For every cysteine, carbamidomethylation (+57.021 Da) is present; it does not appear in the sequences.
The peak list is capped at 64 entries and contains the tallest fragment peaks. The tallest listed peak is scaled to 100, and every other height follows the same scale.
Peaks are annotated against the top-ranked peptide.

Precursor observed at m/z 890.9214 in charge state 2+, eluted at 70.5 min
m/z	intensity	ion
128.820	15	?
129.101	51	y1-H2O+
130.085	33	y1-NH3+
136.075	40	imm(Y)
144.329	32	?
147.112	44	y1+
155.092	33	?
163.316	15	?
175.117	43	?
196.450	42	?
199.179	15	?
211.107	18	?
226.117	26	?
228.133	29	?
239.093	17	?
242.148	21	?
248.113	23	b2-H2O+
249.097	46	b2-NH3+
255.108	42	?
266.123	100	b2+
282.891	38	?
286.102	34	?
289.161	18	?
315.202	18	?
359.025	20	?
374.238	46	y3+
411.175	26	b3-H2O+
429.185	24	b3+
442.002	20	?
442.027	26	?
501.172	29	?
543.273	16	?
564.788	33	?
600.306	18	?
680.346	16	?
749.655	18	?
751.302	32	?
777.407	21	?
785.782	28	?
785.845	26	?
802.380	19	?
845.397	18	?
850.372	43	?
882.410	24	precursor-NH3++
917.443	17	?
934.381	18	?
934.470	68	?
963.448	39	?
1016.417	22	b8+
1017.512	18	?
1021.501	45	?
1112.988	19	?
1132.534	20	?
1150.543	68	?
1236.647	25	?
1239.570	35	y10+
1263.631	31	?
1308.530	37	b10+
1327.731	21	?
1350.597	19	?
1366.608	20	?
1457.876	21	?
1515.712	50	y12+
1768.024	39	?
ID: HQYITEDEYEVNLK
Match confidence: 0.99
Other contenders: none found
Modifications: none; Calculated mass: 1779.8315 Da; Matched intensity: 31%; From protein: Ubiquitin carboxyl-terminal hydrolase 7 (USP7, A0A671XK44); Measured neutral mass: 1779.828 Da

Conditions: This one is from Sparus aurata. Conditions of this sample: material: skin mucus; treatment: repeated net-handling. Protease: trypsin. Instrument for these spectra: Q Exactive.